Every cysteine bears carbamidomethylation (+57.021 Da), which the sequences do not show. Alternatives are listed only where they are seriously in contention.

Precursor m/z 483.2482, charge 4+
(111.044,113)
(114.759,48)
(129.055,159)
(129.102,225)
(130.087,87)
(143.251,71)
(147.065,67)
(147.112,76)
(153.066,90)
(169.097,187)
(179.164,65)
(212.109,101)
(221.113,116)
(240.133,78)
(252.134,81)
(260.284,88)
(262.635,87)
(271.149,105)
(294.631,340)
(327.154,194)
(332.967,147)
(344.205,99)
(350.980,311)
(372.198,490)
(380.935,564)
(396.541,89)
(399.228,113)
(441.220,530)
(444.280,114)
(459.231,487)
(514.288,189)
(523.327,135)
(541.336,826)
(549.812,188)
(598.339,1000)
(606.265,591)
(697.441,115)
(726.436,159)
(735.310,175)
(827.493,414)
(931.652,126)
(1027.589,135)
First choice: RNTSM[+15.9949]EPAAETGKPPTVK [confident]
Modifications: oxidation on M5; Molecular formula: C80H136N24O29S; Calculated mass: 1928.9626 Da; Share of listed intensity explained: 71%; Protein match: Uncharacterized protein C4orf17 (C4orf17, Q53FE4); Organism: Homo sapiens; Residues whose order the peaks leave open: R1-N2, A9-E10, T11-K13, P15-V17
Assignments: 147.11: y1, 444.28: y4, 541.34: y5, 827.49: y8, 1027.59: y10, 514.29: y10++, 549.81: y11++, 598.34: y12++, 399.23: y12+++, 271.15: b2, 372.20: b3, 459.23: b4, 606.27: b5, 735.31: b6, 129.10: y1-H2O, 130.09: y1-NH3, 523.33: y5-H2O, 441.22: b4-H2O, 221.11: b4-H2O++, 294.63: b5-H2O++, 344.21: a3, 169.10: int PA, 240.13: int PAA

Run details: This one is from Homo sapiens. The protein sample was treated with trypsin for digestion. MS/MS fragmentation: HCD.